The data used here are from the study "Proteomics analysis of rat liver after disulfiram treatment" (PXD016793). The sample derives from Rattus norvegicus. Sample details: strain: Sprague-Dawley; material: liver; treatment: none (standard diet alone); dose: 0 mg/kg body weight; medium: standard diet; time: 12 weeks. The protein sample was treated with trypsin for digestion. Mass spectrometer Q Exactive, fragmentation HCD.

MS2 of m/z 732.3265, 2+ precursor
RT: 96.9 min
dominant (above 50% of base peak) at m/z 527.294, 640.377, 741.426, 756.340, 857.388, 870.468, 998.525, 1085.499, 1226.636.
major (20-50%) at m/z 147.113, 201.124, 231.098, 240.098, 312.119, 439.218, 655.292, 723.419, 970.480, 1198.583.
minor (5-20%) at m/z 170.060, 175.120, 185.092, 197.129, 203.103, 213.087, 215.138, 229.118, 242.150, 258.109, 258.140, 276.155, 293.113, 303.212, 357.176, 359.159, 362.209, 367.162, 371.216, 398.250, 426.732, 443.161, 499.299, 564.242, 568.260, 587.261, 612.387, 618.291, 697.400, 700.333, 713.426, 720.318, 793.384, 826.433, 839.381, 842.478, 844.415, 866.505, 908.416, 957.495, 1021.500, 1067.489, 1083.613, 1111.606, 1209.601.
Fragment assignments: 175.120 y(1) +R, 303.212 y(2) +K, 793.384 y(6), 908.416 y(7) +D, 1021.500 y(8) +L, 312.119 b(3) +(pyro)-QAE, 443.161 b(4) +M, 844.415 y(7)-CH4SO, 957.495 y(8)-CH4SO, 568.260 y(9)-NH3++, 700.333 parent-CH4SO++
Interpretation: (pyro)-QAEMLDDLM(ox)DKR (prob. 0.90)
Mods: cyclisation to pyroglutamate on the N-terminus and oxidation on M9
Formula: C59H98N16O23S2
Precursor mass error: -3.3 ppm
Bonds covered: 6 of 11
Species: Rattus norvegicus
Residues whose order the peaks leave open: Q1-E3, D7-D10
Probably mixed in: RIQEITEQLDITTSEYEK, charge 3, m/z 732.71; its peaks: 147.113 y(1), 276.155 y(2), 398.250 b(3), 439.218 y(3), 527.294 b(4), 640.377 b(5), 655.292 y(5), 741.426 b(6), 756.340 y(6), 857.388 y(7), 870.468 b(7), 970.480 y(8), 998.525 b(8), 1085.499 y(9), 1111.606 b(9), 1198.583 y(10), 1226.636 b(10)